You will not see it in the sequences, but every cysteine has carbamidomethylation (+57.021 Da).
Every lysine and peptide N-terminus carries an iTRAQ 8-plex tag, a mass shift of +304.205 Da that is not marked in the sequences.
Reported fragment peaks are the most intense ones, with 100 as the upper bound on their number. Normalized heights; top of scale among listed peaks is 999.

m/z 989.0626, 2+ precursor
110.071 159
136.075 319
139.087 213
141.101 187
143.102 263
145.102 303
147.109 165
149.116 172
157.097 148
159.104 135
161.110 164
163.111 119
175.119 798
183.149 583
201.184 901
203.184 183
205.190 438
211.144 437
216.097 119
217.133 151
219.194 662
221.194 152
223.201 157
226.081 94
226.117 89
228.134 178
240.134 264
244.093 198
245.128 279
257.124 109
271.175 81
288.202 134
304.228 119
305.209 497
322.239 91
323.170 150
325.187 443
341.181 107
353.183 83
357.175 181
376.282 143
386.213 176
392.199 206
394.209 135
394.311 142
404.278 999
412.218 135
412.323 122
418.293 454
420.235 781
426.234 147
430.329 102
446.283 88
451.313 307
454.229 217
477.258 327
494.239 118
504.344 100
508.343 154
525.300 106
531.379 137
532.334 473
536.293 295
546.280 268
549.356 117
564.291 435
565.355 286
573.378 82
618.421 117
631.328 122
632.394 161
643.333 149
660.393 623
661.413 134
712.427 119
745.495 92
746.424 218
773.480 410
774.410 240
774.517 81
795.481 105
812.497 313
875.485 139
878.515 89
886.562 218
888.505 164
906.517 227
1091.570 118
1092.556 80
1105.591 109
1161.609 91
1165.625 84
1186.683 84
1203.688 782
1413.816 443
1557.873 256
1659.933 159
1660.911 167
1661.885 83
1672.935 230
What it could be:
1) VQQLISEYFGGK [high]
Molecular formula: C77[13C]14H145N21[15N]2O25; Theoretical neutral mass: 1976.1192 Da; Mass error: -4.3 ppm; Explained intensity: 23%; Taxon: Phaeodactylum tricornutum; Measured neutral mass: 1976.111 Da; Residues whose order the peaks leave open: S6-E7
Matched peaks:
ion	m/z
b1	404.278
b3	660.393
cleaved tag	305.209
b2	532.334
b4	773.480
imm Y	136.075
y1	451.313
y3	565.355
y7²⁺	546.280
b5	886.562
a3	632.394
y2	508.343
a1	376.282
y5	875.485
y4	712.427
y7	1091.570
a2	504.344
Another precursor seems to contribute: DGSPIPFFPAATAILR, charge 2, m/z 989.06; its peaks: y1 175.119, y2 288.202, b2 477.258, b3 564.291, y8 812.497, y13 1413.816, y15 1557.873

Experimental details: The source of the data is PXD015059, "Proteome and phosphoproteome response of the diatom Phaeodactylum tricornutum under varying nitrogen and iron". Organism: Phaeodactylum tricornutum. Digestion was done with trypsin. The data come from LTQ Orbitrap Velos.